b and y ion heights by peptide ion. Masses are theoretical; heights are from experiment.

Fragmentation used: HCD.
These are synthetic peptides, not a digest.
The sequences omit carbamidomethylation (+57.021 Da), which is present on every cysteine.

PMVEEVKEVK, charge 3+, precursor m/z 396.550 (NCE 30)
147.11 65 y1
229.10 64 b2
246.18 66 y2
252.16 8 y4 2+
301.70 29 y5 2+
328.17 35 b3
375.22 51 y3
430.74 22 y7 2+
457.21 39 b4
471.73 4 b8 2+
480.27 31 y8 2+
503.32 72 y4
545.79 25 y9 2+
586.25 37 b5
602.39 30 y5
685.32 14 b6
731.43 54 y6
813.42 11 b7
860.47 100 y7
959.54 25 y8

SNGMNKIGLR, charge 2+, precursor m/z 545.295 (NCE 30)
175.12 56 y1
202.08 41 b2
259.10 61 b3
288.20 11 y2
345.22 91 y3
350.73 12 y6 2+
390.14 4 b4
416.25 11 y7 2+
444.76 100 y8 2+
458.31 90 y4
501.78 48 y9 2+
504.19 4 b5
586.40 36 y5
700.45 95 y6
745.37 17 b7
831.49 27 y7
888.51 85 y8

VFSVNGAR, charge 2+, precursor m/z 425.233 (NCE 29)
175.12 6 y1
247.14 11 b2
303.18 4 y3
334.18 2 b3
375.70 1 y7 2+
417.22 15 y4
516.29 12 y5
603.32 100 y6
750.39 24 y7

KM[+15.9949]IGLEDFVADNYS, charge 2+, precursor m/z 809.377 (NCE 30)
106.05 1 y1
269.11 84 y2
276.14 21 b2
383.16 13 y3
389.22 29 b3
402.20 9 b7 2+
446.24 10 b4
475.74 28 b8 2+
498.18 6 y4
525.27 31 b9 2+
559.33 36 b5
560.79 13 b10 2+
569.22 9 y5
618.30 17 b11 2+
668.29 7 y6
675.32 23 b12 2+
688.37 30 b6
756.86 53 b13 2+
803.40 59 b7
950.47 100 b8
1049.53 96 b9
1120.57 38 b10
1235.60 33 b11
1349.64 32 b12

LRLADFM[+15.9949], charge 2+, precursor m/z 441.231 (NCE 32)
166.05 44 y1
270.19 7 b2
313.12 9 y2
383.28 3 b3
454.31 7 b4
569.34 100 b5
716.41 21 b6
768.37 1 y6

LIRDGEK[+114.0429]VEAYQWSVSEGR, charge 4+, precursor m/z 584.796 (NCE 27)
175.12 3 y1
181.10 2 y3 2+
224.61 3 y4 2+
227.18 5 b2
232.14 17 y2
274.15 5 y5 2+
361.18 10 y3
383.28 4 b3
410.70 3 y7 2+
448.22 100 y4
463.76 9 b7 2+
498.30 3 b4
506.26 3 b12 3+
513.29 7 b8 2+
547.28 67 y5
577.81 4 b9 2+
597.30 3 b14 3+
613.33 23 b10 2+
634.32 79 y6
684.37 15 b6
694.86 26 b11 2+
758.89 38 b12 2+
820.39 44 y7
851.93 10 b13 2+
895.45 6 b14 2+
926.51 5 b7
1025.57 6 b8
1154.62 6 b9
1225.65 4 b10
1388.72 3 b11

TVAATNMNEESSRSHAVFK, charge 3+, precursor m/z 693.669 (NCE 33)
147.11 11 y1
201.12 65 b2
272.16 26 b3
294.18 21 y2
343.20 2 b4
393.25 8 y3
444.25 2 b5
464.29 10 y4
638.82 2 y11 2+
695.84 13 y12 2+
761.36 13 y13 2+
818.38 18 y14 2+
868.90 37 y15 2+
904.42 31 y16 2+
939.94 100 y17 2+
1018.54 6 y9
1147.59 3 y10
1390.67 6 y12

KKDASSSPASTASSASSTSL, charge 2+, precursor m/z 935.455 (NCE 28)
219.13 35 y2
320.18 19 y3
407.21 11 y4
530.29 18 b5
617.33 28 b6
652.31 16 y7
653.32 15 b14 2+
688.84 36 b15 2+
704.36 86 b7
732.35 63 b16 2+
739.35 38 y8
775.87 51 b17 2+
810.38 21 y9
826.39 94 b18 2+
869.91 100 b19 2+
871.41 14 y19 2+
872.45 43 b9
911.43 13 y10
959.48 30 b10
998.46 15 y11
1060.53 33 b11
1131.56 43 b12
1166.55 55 y13
1305.63 15 b14
1376.67 21 b15

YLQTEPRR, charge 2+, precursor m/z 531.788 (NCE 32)
175.12 72 y1
277.15 38 b2
279.16 3 y4 2+
329.69 7 y5 2+
331.22 2 y2
393.71 69 y6 2+
405.21 21 b3
428.27 100 y3
450.26 69 y7 2+
506.26 9 b4
557.32 11 y4
635.30 9 b5
658.36 38 y5
786.42 39 y6
888.46 24 b7
899.51 4 y7

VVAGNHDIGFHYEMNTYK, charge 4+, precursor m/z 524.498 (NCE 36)
147.11 100 y1
199.14 73 b2
270.18 2 b3
310.18 73 y2
411.22 25 y3
474.71 2 y7 2+
525.27 30 y4
543.24 54 y8 2+
552.25 25 y13 3+
590.26 13 y14 3+
609.27 19 y15 3+
616.77 6 y9 2+
632.95 36 y16 3+
645.28 15 y10 2+
656.31 37 y5
665.97 4 y17 3+
693.33 4 b7
701.83 19 y11 2+
720.34 2 b13 2+
759.34 24 y12 2+
785.35 80 y6
827.87 11 y13 2+
884.89 2 y14 2+
913.40 7 y15 2+
948.41 82 y7
948.92 4 y16 2+
1085.47 14 y8
1232.54 3 y9
1289.56 10 y10
1402.65 3 y11
1517.67 2 y12